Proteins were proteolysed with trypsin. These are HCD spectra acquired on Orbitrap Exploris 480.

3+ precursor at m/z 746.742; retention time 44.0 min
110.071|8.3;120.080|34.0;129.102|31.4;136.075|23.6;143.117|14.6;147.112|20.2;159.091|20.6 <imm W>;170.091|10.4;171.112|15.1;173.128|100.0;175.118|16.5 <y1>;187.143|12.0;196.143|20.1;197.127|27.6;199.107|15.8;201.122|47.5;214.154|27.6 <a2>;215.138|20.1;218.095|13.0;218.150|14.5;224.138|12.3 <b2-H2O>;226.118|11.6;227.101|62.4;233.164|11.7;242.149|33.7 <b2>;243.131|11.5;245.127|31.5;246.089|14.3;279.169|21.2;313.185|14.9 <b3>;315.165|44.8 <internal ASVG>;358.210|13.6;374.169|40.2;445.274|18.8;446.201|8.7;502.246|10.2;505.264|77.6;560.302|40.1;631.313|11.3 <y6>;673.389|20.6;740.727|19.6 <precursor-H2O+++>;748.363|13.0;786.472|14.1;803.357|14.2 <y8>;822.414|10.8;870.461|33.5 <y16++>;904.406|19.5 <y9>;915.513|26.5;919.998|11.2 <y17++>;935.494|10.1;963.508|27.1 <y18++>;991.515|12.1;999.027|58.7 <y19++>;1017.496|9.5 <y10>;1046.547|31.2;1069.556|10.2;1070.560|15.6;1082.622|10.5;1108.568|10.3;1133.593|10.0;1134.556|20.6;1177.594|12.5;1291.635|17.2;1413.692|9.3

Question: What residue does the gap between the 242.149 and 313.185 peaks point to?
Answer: Observed difference: 71.036. Matching residue: alanine (A). Residue mass: 71.037.

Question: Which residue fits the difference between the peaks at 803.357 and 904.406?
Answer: A residue mass of 101.048, that of threonine (T), matches the observed gap of 101.049.

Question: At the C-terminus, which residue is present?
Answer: Arginine, written R.

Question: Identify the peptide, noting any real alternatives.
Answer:
1. QLASVGIRPWLLTGDNEAAAR (prob. 99%)

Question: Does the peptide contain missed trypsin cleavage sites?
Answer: No missed sites.